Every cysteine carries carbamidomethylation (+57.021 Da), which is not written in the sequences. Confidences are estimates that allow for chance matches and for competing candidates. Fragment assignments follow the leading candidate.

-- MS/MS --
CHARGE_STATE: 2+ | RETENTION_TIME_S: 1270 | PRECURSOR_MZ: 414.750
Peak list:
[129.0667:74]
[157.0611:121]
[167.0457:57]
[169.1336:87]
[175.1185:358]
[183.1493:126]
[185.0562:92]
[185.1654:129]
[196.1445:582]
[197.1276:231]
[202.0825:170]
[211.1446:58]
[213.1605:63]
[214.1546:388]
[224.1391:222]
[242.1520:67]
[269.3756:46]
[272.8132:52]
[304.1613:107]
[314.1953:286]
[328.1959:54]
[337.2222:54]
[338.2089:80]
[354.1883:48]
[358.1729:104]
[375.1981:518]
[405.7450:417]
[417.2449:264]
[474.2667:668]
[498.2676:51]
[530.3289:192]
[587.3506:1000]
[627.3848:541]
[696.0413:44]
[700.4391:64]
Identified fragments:
| m/z | ion |
|---|---|
| 175.1185 | y1 |
| 304.1613 | y2 |
| 375.1981 | y3 |
| 474.2667 | y4 |
| 587.3506 | y5 |
| 700.4391 | y6 |
| 242.1520 | b2 |
| 358.1729 | y3-NH3 |
| 224.1391 | b2-H2O |
| 337.2222 | b3-H2O |
| 338.2089 | b3-NH3 |
| 214.1546 | a2 |
| 405.7450 | p-H2O 2+ |
| 185.1654 | int IV-CO |
| 213.1605 | int IV |
Candidates:
1) QIIVAER: 0.99
Modifications: none; Monoisotopic mass: 827.4865 Da; Share of listed intensity explained: 57%; Bond coverage: 6 of 6; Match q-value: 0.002; Source protein: Cell division topological specificity factor (minE, P0A736); Position in protein: 23-29; Organism: Escherichia coli; Measured neutral mass: 827.485 Da; Specificity: one end was not made by the enzyme; Order not fixed by the main ion series: none

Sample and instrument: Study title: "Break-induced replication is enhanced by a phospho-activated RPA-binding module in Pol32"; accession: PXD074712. Species in the dataset: Escherichia coli and Saccharomyces cerevisiae. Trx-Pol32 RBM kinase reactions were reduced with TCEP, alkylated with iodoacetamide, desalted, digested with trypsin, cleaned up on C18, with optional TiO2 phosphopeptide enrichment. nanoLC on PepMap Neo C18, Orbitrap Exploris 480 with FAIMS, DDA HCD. Sample conditions: material: recombinant Trx-Pol32 RBM (aa 248-264) fusion protein expressed in E. coli; treatment: in vitro kinase reaction with TAP-tagged Cdc5. The digest was prepared with trypsin. Instrument and fragmentation method: Orbitrap Exploris 480, HCD.